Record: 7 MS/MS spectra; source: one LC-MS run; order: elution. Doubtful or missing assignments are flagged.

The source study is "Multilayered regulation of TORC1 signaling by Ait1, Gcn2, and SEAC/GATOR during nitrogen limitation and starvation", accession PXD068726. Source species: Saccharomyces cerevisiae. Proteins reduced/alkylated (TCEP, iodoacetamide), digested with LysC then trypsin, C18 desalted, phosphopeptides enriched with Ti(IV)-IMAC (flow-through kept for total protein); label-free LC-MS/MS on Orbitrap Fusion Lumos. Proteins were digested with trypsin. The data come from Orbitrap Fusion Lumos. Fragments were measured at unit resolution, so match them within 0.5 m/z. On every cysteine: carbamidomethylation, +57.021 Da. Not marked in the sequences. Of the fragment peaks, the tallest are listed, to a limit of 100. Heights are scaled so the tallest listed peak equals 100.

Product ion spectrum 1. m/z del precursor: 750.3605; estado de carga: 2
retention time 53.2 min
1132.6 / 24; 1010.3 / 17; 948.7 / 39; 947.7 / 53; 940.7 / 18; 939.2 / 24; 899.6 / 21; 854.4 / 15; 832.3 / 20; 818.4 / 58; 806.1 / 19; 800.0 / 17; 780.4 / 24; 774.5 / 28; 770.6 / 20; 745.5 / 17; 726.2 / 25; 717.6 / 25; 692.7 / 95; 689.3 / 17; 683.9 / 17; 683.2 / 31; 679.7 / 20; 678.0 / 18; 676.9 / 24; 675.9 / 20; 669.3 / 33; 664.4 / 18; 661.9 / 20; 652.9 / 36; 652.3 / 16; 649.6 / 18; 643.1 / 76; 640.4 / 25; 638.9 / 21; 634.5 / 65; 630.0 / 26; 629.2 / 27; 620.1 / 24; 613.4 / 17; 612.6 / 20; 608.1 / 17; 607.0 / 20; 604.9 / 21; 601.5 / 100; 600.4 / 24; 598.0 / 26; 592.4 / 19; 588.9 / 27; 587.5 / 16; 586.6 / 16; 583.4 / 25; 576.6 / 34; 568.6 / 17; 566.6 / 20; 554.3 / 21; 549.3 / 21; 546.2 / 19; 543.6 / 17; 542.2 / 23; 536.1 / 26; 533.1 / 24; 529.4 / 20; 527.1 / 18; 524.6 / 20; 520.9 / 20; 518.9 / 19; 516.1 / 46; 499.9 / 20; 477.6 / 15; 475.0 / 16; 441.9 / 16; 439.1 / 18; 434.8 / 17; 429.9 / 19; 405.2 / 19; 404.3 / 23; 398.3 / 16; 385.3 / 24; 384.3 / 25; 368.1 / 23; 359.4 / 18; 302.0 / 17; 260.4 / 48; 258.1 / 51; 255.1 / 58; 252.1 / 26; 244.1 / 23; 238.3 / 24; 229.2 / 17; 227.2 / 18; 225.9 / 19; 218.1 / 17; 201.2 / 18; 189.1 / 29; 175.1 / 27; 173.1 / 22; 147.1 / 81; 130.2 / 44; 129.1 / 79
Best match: VTS(ph)GKETALEEQK
Posterior probability: 95%
Error: +9.9 ppm; Bonds covered: 8 of 12; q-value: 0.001
Fragment assignments:
* 601.5 = y11-H3PO4++
* 147.1 = y1
* 129.1 = y1-H2O
* 818.4 = y7
* 947.7 = y8
* 948.7 = y8 13C
* 536.1 = b5-NH3
* 1132.6 = y10
* 368.1 = b3
* 404.3 = y3
* 173.1 = a2
* 359.4 = y6++
* 201.2 = b2
* 664.4 = b6-H2O
* 854.4 = b8

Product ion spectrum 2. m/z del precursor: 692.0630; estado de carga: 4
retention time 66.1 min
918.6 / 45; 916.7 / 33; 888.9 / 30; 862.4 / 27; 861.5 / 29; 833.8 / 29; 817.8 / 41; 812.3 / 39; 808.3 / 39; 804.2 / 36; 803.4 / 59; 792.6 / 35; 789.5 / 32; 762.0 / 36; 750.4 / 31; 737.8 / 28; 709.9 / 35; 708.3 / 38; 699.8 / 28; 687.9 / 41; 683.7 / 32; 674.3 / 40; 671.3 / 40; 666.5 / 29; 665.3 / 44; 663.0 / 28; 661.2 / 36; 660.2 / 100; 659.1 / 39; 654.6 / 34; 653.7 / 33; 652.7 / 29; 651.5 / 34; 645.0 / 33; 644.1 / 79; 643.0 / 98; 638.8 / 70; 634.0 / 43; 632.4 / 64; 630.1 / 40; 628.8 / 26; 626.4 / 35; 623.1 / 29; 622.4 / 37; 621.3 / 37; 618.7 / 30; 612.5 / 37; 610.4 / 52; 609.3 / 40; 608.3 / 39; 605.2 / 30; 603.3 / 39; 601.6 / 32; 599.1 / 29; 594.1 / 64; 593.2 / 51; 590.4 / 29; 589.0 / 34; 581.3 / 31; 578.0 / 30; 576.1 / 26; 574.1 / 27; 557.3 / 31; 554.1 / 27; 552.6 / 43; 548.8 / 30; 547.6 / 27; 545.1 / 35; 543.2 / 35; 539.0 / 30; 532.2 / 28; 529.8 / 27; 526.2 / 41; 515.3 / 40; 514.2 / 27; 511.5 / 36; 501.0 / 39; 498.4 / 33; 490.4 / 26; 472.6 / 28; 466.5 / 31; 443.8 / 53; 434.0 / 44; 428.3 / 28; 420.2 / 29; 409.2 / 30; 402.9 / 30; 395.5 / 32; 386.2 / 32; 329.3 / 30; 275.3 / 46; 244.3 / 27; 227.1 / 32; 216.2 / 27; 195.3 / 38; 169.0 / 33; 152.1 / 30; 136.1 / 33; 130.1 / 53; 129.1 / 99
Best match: MKDDLEAIQSNNEEDDEKEQEQK
Posterior probability: 90%
Error: +8.9 ppm; Bonds covered: 8 of 22
Fragment assignments:
* 803.4 = b7
* 275.3 = y2
* 918.6 = y7
* 687.9 = prec-H2O++++
* 603.3 = b5
* 804.2 = b7 13C
* 789.5 = y6
* 861.5 = y14++
* 532.2 = y4
* 490.4 = b4

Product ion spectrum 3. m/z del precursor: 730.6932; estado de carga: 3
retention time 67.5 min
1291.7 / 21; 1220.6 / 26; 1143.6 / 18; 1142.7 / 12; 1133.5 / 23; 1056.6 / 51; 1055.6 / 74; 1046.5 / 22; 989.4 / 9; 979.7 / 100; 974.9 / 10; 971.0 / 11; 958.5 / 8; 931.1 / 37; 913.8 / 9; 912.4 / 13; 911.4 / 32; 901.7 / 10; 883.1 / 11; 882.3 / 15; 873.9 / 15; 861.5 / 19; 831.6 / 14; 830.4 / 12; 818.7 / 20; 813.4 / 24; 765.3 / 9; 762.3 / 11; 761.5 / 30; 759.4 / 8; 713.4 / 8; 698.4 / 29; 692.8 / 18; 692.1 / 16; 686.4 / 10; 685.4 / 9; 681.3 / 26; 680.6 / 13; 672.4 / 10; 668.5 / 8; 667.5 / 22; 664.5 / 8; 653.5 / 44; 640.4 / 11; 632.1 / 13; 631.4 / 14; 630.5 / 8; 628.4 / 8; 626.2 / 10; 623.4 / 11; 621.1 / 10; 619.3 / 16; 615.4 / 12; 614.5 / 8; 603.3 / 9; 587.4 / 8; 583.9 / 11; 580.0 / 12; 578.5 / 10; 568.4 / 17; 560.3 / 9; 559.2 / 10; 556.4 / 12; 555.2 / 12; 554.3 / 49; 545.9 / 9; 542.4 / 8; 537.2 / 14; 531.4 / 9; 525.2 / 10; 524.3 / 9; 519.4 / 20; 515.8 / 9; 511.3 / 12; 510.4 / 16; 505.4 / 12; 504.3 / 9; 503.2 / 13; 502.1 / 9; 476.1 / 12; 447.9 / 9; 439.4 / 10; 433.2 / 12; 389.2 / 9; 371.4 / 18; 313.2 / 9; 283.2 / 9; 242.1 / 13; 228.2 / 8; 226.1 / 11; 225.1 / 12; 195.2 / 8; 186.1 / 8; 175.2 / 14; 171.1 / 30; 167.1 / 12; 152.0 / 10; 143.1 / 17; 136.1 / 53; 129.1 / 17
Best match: RGSTTT(ph)VQHSPGAYIPPNAR
Posterior probability: 45%
Other candidates: RGS(ph)TTTVQHSPGAYIPPNAR, probability 20%; RGSTT(ph)TVQHSPGAYIPPNAR, probability 15%; RGST(ph)TTVQHSPGAYIPPNAR, probability 10%
Fragment assignments (top candidate):
* 1055.6 = y10
* 136.1 = imm(Y)
* 1056.6 = y10 13C
* 554.3 = y5
* 911.4 = b8
* 698.4 = prec-H3PO4+++
* 813.4 = b8-H3PO4 or y7-NH3
* 667.5 = y6
* 818.7 = b16-H3PO4++ or b15++
* 129.1 = a1
* 175.2 = y1
* 503.2 = b5
* 912.4 = b8 13C
* 555.2 = y5 13C
* 1142.7 = y11
* 830.4 = y7
* 640.4 = y12++
* 901.7 = y8
* 765.3 = b7-H2O
* 685.4 = b7-H3PO4
* 283.2 = b3-H2O
* 186.1 = a2
* 713.4 = b14-H3PO4++
* 958.5 = y9
* 668.5 = y6 13C
* 228.2 = y2-H2O

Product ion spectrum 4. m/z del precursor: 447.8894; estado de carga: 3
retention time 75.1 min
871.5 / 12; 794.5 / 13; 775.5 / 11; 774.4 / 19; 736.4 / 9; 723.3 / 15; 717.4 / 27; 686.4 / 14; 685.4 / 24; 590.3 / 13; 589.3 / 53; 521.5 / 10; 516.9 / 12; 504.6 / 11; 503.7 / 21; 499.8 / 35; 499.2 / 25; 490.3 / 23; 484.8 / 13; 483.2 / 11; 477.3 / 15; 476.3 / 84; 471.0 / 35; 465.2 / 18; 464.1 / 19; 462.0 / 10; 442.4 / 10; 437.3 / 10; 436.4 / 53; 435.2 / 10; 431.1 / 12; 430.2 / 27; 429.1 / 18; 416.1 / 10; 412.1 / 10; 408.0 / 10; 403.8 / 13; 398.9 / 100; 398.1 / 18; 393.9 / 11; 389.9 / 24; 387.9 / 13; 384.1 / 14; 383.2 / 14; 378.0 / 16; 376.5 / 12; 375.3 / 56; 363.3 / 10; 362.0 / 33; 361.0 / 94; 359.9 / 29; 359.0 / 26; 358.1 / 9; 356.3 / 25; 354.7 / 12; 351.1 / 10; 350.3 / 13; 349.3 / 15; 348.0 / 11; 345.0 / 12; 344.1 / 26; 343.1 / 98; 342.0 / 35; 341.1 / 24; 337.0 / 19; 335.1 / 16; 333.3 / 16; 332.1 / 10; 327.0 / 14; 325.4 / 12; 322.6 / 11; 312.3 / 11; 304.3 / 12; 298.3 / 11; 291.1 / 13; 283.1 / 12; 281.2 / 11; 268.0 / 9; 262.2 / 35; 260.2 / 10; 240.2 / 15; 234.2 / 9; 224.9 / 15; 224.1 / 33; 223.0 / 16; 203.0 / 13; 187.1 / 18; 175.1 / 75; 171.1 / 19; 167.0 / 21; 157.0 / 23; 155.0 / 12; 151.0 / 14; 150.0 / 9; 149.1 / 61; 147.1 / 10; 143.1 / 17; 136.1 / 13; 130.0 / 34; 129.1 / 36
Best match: DSTS(ph)PGKLTLSR
Posterior probability: 65%
Other candidates: DST(ph)SPGKLTLSR, probability 20%; DS(ph)TSPGKLTLSR, probability 10%
Fragment assignments (top candidate):
* 476.3 = y4
* 175.1 = y1
* 375.3 = y3
* 589.3 = y5
* 436.4 = y8++
* 471.0 = b4
* 262.2 = y2
* 717.4 = y6
* 774.4 = y7
* 477.3 = y4 13C
* 590.3 = y5 13C
* 203.0 = b2
* 387.9 = y7++
* 871.5 = y8
* 376.5 = y3 13C
* 775.5 = y7 13C

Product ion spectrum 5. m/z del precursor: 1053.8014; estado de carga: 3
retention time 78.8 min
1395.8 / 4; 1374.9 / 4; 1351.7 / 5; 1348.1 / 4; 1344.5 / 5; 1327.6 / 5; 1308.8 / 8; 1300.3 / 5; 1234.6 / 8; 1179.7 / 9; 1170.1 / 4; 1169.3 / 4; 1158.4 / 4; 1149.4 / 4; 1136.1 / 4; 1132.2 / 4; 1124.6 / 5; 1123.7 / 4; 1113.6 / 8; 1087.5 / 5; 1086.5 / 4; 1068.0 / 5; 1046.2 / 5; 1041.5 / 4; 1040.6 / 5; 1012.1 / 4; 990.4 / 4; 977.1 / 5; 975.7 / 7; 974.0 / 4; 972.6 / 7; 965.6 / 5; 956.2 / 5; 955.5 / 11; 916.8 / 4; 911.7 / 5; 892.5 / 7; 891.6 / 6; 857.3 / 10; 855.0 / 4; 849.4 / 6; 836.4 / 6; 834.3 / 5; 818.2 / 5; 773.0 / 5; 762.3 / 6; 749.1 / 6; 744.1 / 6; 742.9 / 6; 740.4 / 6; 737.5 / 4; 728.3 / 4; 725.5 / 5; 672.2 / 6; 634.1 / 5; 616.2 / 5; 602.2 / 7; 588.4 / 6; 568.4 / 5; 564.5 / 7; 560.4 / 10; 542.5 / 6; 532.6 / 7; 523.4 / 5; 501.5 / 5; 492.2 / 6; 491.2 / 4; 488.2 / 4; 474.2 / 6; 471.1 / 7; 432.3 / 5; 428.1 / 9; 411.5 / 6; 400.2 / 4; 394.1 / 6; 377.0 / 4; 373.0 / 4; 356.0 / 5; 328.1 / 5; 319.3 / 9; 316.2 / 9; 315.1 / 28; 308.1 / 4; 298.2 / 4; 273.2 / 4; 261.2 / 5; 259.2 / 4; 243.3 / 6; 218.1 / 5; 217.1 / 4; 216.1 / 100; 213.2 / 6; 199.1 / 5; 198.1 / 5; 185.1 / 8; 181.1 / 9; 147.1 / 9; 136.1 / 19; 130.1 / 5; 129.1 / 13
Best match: SQVIEEDYDDEQNTS(ph)AQHVESDKITAK
Posterior probability: 70%
Other candidates: SQVIEEDYDDEQNT(ph)SAQHVESDKITAK, probability 25%
Fragment assignments (top candidate):
* 216.1 = b2
* 315.1 = b3
* 136.1 = imm(Y)
* 129.1 = y1-H2O
* 560.4 = y5
* 147.1 = y1
* 428.1 = b4
* 1179.7 = y20++
* 319.3 = y3
* 891.6 = y8
* 218.1 = y2
* 432.3 = y4
* 298.2 = b3-NH3
* 855.0 = y15++
* 1395.8 = y13-H3PO4

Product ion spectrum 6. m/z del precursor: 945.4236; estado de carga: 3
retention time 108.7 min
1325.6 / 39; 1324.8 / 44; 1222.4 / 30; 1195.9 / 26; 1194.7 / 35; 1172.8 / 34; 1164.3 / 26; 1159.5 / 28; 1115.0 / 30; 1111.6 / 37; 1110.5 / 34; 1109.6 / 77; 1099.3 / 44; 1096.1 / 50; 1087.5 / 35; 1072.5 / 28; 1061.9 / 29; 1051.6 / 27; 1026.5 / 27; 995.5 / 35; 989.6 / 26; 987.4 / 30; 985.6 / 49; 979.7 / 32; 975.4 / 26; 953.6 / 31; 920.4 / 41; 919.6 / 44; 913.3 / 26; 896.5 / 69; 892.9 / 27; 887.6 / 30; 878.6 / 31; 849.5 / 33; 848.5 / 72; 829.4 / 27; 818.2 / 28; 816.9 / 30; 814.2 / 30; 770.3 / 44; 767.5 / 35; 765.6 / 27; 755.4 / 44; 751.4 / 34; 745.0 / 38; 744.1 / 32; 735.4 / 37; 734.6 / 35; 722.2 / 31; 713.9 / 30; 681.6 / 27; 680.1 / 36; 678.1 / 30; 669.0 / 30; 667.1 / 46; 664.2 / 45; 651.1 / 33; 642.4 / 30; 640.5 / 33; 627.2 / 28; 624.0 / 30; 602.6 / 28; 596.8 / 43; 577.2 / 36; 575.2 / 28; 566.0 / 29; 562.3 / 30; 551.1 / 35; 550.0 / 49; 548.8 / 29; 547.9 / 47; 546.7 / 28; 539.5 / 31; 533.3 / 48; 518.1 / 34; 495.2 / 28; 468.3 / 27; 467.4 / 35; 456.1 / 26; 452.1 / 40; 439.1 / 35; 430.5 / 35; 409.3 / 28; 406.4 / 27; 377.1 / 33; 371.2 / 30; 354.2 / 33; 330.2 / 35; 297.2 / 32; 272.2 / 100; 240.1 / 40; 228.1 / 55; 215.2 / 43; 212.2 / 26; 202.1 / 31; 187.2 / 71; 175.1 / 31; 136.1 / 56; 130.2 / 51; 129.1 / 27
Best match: INANHFS(ph)PYSNANSQNFNESFVPR
Posterior probability: 80%
Other candidates: INANHFSPY(ph)SNANSQNFNESFVPR, probability 10%; INANHFSPYS(ph)NANSQNFNESFVPR, probability 5%
Fragment assignments (top candidate):
* 272.2 = y2
* 1109.6 = y9
* 848.5 = y7
* 136.1 = imm(Y)
* 228.1 = b2
* 755.4 = y13++
* 1324.8 = y11
* 734.6 = y6
* 995.5 = y8
* 1110.5 = y9 13C
* 518.1 = y4
* 849.5 = y7 13C
* 175.1 = y1
* 371.2 = y3
* 1026.5 = b9-H3PO4

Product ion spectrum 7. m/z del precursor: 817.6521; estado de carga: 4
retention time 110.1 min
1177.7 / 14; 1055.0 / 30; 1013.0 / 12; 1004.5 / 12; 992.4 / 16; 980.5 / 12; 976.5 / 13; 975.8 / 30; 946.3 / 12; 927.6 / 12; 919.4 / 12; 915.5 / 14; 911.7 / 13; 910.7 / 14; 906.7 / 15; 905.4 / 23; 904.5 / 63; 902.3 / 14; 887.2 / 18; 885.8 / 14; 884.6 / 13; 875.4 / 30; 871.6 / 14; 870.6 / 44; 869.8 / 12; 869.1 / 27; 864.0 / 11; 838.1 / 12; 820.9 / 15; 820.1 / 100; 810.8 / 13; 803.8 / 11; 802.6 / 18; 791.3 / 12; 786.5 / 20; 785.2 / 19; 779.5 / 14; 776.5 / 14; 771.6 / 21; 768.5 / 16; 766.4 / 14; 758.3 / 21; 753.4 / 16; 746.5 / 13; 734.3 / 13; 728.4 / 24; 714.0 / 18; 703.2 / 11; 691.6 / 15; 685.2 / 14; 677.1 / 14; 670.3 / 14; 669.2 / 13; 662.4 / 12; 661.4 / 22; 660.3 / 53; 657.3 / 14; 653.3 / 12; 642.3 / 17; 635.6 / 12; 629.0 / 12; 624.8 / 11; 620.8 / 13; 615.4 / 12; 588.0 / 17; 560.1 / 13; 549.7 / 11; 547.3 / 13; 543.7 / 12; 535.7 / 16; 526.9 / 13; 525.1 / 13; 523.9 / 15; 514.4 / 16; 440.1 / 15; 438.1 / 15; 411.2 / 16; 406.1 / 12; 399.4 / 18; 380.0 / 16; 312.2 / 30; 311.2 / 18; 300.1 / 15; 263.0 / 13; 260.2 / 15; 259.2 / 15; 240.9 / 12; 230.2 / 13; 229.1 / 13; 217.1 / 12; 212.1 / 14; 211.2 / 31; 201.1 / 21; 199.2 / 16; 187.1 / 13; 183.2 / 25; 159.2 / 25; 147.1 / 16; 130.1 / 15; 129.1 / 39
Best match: TKNESPAFEESPLTPNVS(ph)NLKPFPSQSNK
Posterior probability: 95%
Error: +9.1 ppm; Bonds covered: 9 of 28; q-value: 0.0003
Fragment assignments:
* 820.1 = y15-H3PO4++ or y14++
* 904.5 = y8
* 660.3 = y6
* 129.1 = y1-H2O
* 875.4 = b8
* 869.1 = y15++
* 728.4 = b7
* 905.4 = y8 13C
* 661.4 = y6 13C
* 147.1 = y1
* 657.3 = b6
* 766.4 = b14++
* 1013.0 = b19-H3PO4++
* 919.4 = y16++
* 1004.5 = b9